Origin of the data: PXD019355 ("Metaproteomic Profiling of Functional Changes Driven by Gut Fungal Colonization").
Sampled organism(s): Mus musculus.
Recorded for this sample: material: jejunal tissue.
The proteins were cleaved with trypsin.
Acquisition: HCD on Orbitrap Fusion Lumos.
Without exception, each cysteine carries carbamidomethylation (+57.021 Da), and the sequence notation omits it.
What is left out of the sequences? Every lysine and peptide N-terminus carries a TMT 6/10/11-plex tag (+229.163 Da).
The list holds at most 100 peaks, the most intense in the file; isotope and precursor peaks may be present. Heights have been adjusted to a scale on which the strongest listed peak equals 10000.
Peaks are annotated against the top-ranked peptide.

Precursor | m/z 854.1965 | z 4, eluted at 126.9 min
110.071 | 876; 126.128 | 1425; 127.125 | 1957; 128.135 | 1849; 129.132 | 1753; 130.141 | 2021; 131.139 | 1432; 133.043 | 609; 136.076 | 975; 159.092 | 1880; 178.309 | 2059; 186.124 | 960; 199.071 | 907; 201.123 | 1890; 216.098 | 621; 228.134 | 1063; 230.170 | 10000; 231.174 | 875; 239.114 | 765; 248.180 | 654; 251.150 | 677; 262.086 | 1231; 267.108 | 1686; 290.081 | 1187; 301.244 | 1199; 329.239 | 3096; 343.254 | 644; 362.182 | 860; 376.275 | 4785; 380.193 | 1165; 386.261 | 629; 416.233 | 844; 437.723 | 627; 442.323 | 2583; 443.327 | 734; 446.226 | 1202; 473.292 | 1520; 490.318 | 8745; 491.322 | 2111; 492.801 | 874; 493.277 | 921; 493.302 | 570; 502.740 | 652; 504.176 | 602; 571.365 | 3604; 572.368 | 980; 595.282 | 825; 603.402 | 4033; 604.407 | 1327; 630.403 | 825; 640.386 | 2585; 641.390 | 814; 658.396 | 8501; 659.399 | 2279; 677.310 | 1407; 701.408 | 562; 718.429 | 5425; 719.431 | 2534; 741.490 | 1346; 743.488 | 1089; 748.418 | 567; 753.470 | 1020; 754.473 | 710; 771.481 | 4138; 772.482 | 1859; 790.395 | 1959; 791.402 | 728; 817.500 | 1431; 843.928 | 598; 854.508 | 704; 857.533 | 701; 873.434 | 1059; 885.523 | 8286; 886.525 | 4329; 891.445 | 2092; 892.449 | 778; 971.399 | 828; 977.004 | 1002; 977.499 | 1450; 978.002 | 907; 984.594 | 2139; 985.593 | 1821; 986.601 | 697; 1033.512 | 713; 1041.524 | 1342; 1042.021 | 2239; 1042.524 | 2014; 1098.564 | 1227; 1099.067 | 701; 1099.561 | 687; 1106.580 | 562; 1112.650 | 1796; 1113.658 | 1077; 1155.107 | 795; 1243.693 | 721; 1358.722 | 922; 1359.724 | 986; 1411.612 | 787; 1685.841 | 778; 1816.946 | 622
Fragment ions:
- 110.07: immonium H
- 126.13: tag reporter
- 127.13: tag reporter
- 128.14: tag reporter
- 129.13: tag reporter
- 130.14: tag reporter
- 131.14: tag reporter
- 133.04: immonium C(cam)
- 201.12: SI internal
- 216.10: NT internal
- 228.13: IN internal
- 230.17: intact tag
- 231.17: intact tag+i
- 239.11: HE-CO internal
- 251.15: LH internal
- 262.09: CE-CO internal
- 267.11: HE internal
- 290.08: CE internal
- 301.24: a1
- 329.24: b1
- 362.18: LHE-H2O internal
- 376.28: y1
- 380.19: LHE internal
- 442.32: b2
- 443.33: b2+i
- 473.29: y2-NH3
- 490.32: y2
- 491.32: y2+i
- 493.28: LHEI internal
- 504.18: QMDE internal
- 571.37: b3
- 572.37: b3+i
- 603.40: y3
- 604.41: y3+i
- 630.40: a4
- 640.39: b4-H2O
- 641.39: b4-H2O+i
- 658.40: b4
- 659.40: b4+i
- 701.41: y4-NH3
- 718.43: y4
- 719.43: y4+i
- 743.49: a5
- 753.47: b5-H2O
- 754.47: b5-H2O+i
- 771.48: b5
- 772.48: b5+i
- 817.50: y5
- 857.53: a6
- 885.52: b6
- 886.53: b6+i
- 977.00: b15²⁺
- 977.50: b15²⁺+i
- 978.00: b15²⁺+2i
- 984.59: b7
- 985.59: b7+i
- 986.60: b7+2i
- 1041.52: b16²⁺
- 1042.02: b16²⁺+i
- 1042.52: b16²⁺+2i
- 1106.58: y7
- 1112.65: b8
- 1113.66: b8+i
- 1243.69: b9
- 1358.72: b10
- 1359.72: b10+i
Likeliest peptide: VLESINVQMDENTLHEILCEVDLNK
Chance of being right: 99%
Chemical formula: C141[13C]8H247N35[15N]2O49S2; Calculated monoisotopic mass: 3412.7624 Da; Precursor error: -1.6 ppm; Matched intensity: 81%; Source protein: Glycerol-3-phosphate dehydrogenase, mitochondrial (Gpd2, Q64521); Organism: Mus musculus; Order not shown by the fragments: E11-H15, C19-E20